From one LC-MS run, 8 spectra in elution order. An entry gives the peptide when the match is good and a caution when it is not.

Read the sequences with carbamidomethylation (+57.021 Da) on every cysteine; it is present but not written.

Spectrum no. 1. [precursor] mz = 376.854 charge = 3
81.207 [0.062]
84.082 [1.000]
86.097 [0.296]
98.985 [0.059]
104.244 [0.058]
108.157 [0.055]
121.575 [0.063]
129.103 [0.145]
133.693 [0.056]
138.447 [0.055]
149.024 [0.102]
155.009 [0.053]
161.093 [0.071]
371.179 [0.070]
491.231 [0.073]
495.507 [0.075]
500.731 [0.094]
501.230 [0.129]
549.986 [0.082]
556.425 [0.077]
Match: KKDEHCSPK - probable
Calculated monoisotopic mass: 1127.5393 Da
Matched peaks: 84.082: immonium K-NH3, 129.103: b2 2+, 371.179: precursor-NH3 3+, 491.231: y4, 500.731: y8 2+

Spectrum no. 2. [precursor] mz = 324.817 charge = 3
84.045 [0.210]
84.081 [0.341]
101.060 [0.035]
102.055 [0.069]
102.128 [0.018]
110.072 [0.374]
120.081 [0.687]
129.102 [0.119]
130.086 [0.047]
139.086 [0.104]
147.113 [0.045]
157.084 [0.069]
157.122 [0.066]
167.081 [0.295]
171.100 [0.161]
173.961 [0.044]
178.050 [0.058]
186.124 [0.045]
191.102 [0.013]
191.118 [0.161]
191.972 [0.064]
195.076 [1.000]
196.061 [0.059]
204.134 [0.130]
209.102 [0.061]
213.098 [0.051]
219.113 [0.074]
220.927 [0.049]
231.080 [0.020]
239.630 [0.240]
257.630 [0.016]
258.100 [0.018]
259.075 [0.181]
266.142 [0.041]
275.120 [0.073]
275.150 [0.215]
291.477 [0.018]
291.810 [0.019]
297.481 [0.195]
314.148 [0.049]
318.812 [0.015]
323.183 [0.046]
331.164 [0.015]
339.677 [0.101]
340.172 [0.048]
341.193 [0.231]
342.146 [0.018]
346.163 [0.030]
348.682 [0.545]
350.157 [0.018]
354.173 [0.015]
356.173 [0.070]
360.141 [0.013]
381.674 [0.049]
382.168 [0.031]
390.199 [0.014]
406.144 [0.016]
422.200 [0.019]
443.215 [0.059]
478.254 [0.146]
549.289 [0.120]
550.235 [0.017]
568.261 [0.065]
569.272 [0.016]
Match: EM(ox)FAHHGK - secure
Calculated monoisotopic mass: 971.4283 Da
Protein: Urease subunit beta (ureB, P69996)
Protein positions: 477-484
Matched peaks: 84.045: immonium E-H2O, 84.081: immonium K-NH3, 102.055: a1, 110.072: immonium H, 120.081: immonium F, 129.102: y1-H2O, 130.086: y1-NH3, 147.113: y1, 171.100: y3 2+, 186.124: y2-H2O, 191.118: internal FA-CO, 204.134: y2, 209.102: internal AH, 219.113: internal FA, 239.630: y4 2+, 259.075: b2-H2O, 275.150: y5 2+, 318.812: precursor-H2O 3+, 323.183: y3-H2O, 340.172: y6-NH3 2+, 341.193: y3, 346.163: internal AHH, 348.682: y6 2+, 356.173: internal FAH, 390.199: y7-CH4SO 2+, 406.144: b3-H2O, 422.200: y7 2+, 478.254: y4, 549.289: y5

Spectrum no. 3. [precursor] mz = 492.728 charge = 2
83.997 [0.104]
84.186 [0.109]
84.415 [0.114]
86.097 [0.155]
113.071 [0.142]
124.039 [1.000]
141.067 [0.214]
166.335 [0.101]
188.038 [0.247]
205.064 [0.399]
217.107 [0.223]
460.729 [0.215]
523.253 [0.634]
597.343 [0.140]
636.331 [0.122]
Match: GM(ox)GSIGAM(ox)TK - probable
Calculated monoisotopic mass: 983.4416 Da
Protein: Inosine-5'-monophosphate dehydrogenase (guaB, P56088)
Protein positions: 382-391
Matched peaks: 86.097: immonium L/I, 141.067: b2-CH4SO, 205.064: b2, 460.729: precursor-CH4SO 2+, 523.253: y5, 636.331: y6

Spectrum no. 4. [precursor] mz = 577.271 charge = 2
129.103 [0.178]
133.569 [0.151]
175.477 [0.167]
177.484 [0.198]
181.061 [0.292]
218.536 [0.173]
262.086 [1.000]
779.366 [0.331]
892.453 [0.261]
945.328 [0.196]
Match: NM(ox)LNSVNAM(ox)K - uncertain
Matched peaks: 129.103: y1-H2O, 262.086: b2, 779.366: y7, 892.453: y8

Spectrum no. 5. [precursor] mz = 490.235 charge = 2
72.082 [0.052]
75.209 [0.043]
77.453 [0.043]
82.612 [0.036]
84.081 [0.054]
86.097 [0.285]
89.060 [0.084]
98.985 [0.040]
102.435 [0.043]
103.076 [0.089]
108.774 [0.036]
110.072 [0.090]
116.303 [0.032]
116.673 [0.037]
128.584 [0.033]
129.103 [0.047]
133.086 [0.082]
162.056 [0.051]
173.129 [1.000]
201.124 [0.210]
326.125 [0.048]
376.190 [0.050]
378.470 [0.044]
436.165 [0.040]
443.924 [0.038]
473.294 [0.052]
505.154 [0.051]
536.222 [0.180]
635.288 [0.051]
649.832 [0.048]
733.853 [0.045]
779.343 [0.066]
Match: SLGSVCSGGR - probable
Calculated monoisotopic mass: 978.4553 Da
Protein: Histidine--tRNA ligase (hisS, P56455)
Protein positions: 295-304
Matched peaks: 72.082: immonium V, 86.097: immonium L/I, 173.129: a2, 201.124: b2, 376.190: y4, 536.222: y5, 635.288: y6, 779.343: y8

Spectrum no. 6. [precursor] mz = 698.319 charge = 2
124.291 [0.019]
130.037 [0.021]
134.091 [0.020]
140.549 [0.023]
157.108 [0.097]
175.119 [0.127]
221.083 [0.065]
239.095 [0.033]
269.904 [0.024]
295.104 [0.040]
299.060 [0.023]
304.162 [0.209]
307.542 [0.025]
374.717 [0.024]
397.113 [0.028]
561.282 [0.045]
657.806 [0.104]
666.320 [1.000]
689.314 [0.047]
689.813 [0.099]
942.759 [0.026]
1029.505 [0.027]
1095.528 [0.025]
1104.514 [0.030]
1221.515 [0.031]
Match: RQFEAM(ox)SPEER - probable
Calculated monoisotopic mass: 1394.6249 Da
Matched peaks: 157.108: y1-H2O, 175.119: y1, 304.162: y2, 561.282: b4, 666.320: precursor-CH4SO 2+, 689.314: precursor-H2O 2+, 689.813: precursor-NH3 2+, 1221.515: b10

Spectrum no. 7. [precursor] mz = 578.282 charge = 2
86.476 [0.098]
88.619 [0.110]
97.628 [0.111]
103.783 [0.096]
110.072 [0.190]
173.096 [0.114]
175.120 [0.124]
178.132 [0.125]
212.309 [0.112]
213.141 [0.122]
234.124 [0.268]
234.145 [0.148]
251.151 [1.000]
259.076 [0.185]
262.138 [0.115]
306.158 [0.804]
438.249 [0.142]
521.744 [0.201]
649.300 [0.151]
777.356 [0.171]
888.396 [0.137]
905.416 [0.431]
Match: LHQQLDDMR - secure
Calculated monoisotopic mass: 1154.5502 Da
Protein: Peptide deformylase (def, A0A0L0PUS8)
Protein positions: 28-36
Matched peaks: 110.072: immonium H, 175.120: y1, 251.151: b2, 306.158: y2, 521.744: y8 2+, 649.300: y5, 777.356: y6, 888.396: y7-NH3, 905.416: y7

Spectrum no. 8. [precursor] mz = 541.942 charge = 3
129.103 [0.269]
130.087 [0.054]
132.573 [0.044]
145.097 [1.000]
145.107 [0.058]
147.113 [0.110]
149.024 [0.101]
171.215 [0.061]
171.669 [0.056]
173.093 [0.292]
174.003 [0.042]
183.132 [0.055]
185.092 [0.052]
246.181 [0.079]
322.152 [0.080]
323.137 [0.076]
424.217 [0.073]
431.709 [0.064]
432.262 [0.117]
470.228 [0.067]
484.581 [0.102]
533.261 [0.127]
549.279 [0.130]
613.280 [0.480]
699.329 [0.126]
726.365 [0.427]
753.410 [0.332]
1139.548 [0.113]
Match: TAPSKEEQPSHWVK - probable
Calculated monoisotopic mass: 1622.8053 Da
Protein: Acetyl-coenzyme A carboxylase carboxyl transferase subunit beta (accD, A0ABD6QZ37)
Protein positions: 17-30
Matched peaks: 129.103: y1-H2O, 130.087: y1-NH3, 145.097: a2, 147.113: y1, 173.093: b2, 185.092: internal PS, 246.181: y2, 322.152: internal PSH, 432.262: y3, 484.581: y12 3+, 699.329: internal PSKEEQ, 726.365: y12 2+, 753.410: y6, 1139.548: y9

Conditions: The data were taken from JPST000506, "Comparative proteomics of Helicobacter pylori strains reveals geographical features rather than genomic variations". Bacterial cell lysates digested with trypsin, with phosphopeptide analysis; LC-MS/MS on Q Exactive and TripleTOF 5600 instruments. The sample: organism: Helicobacter pylori. Protease for the digest: trypsin.